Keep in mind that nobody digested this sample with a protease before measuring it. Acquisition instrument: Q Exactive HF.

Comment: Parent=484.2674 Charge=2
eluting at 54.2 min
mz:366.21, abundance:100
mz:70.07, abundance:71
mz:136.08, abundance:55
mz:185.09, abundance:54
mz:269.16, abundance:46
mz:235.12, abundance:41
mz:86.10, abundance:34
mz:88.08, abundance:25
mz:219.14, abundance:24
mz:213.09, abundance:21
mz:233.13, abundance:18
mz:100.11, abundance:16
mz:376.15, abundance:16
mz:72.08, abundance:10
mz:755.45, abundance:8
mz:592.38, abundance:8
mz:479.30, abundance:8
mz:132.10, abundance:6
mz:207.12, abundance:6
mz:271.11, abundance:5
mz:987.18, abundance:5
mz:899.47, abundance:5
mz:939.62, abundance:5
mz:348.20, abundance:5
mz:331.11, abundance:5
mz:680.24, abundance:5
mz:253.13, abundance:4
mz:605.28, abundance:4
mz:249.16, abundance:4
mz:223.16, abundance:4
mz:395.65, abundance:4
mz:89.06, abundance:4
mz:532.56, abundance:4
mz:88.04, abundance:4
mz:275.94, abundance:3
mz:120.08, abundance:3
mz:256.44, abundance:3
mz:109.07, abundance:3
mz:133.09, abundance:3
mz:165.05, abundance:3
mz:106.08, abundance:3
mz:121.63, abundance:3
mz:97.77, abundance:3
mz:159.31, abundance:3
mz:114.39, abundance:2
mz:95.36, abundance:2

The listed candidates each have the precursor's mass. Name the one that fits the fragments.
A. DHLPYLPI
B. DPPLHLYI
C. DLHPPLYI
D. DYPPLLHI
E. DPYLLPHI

The answer is E. Number of matched b and y ions: 1 for A, 3 for B, 1 for C, 4 for D and 8 for E.

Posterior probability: 99%
Labelled peaks:
70.07 imm P
86.10 imm L/I
88.04 a1
132.10 y1
136.08 imm Y
185.09 a2
207.12 int(PH-CO)
213.09 b2
235.12 int(PH)
269.16 y2
348.20 y3-H2O
366.21 y3
376.15 b3
479.30 y4
592.38 y5
755.45 y6